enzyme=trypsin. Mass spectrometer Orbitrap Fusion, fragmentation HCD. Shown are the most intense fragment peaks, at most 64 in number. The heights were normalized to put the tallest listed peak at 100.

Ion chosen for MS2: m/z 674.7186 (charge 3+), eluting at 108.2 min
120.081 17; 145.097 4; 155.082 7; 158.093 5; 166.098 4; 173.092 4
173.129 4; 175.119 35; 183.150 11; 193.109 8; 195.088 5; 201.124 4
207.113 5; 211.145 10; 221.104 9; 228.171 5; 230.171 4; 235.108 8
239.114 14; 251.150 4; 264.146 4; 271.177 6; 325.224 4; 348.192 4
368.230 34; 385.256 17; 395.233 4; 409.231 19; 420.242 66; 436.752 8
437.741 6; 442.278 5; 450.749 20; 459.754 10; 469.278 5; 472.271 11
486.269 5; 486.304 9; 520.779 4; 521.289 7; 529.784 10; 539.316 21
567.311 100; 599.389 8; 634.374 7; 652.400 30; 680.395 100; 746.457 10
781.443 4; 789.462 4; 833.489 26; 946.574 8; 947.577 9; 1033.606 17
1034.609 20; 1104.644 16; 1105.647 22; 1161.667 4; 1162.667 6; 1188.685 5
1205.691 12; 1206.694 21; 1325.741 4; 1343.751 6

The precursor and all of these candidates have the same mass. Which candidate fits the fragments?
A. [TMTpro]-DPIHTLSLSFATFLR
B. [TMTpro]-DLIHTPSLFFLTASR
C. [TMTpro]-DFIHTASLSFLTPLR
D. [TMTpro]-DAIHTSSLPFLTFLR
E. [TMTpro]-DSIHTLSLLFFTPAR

[TMTpro]-DFIHTASLSFLTPLR, option C. Matched ions (b and y): 3 for A, 3 for B, 15 for C, 2 for D and 4 for E.

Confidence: 0.99
Peak assignments: 120.081 imm. F; 145.097 internal-TA-CO; 155.082 internal-TA-H2O; 158.093 y1-NH3; 173.092 internal-TA; 173.129 internal-SL-CO; 175.119 y1; 183.150 internal-PL-CO; 201.124 internal-SL; 207.113 internal-SF-CO; 211.145 internal-PL; 221.104 internal-HT-H2O; 235.108 internal-SF; 239.114 internal-HT; 251.150 internal-IH; 271.177 y2-NH3; 348.192 internal-LSF; 368.230 y3-NH3; 385.256 y3; 409.231 b4++; 420.242 b1; 450.749 b5-H2O++; 459.754 b5++; 469.278 y4-NH3; 486.269 b6-H2O++; 486.304 y4; 529.784 b7-H2O++; 539.316 a2; 567.311 b2; 599.389 y5; 652.400 a3; 680.395 b3; 746.457 y6; 833.489 y7; 946.574 y8; 1033.606 y9; 1034.609 y9 M+1; 1104.644 y10; 1105.647 y10 M+1; 1205.691 y11